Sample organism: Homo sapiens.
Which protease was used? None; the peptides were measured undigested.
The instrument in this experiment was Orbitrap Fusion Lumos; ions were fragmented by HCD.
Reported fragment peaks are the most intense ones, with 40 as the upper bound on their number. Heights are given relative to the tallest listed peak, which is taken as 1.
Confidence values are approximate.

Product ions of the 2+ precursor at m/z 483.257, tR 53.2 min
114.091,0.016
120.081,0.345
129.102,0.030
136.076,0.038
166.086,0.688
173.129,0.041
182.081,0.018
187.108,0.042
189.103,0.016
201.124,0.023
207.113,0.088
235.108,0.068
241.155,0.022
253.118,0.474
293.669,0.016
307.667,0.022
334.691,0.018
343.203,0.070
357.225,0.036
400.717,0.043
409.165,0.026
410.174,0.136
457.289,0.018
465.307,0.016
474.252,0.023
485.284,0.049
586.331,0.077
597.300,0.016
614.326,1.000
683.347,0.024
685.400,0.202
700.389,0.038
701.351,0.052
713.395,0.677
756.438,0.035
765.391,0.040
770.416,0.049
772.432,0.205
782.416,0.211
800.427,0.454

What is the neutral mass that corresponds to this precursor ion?
Take the m/z, subtract 1.00728, multiply what remains by 2, and you get 964.499 Da.

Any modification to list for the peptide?
Modifications to report: none.

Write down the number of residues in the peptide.
Number of residues: 9.

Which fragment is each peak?
y1 166.086, y2 253.118, y7 765.391, b2 201.124, b3 357.225, b5 485.284, b6 614.326, b6++ 307.667, b7 713.395, b8 800.427, b8++ 400.717, y2-H2O 235.108, b6-NH3 597.300, b8-H2O 782.416, a2 173.129, a5 457.289, a6 586.331, a7 685.400, a8 772.432, precursor-H2O++ 474.252, VS internal 187.108, immonium F 120.081

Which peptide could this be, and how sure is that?
SIRGAEVSF - 0.99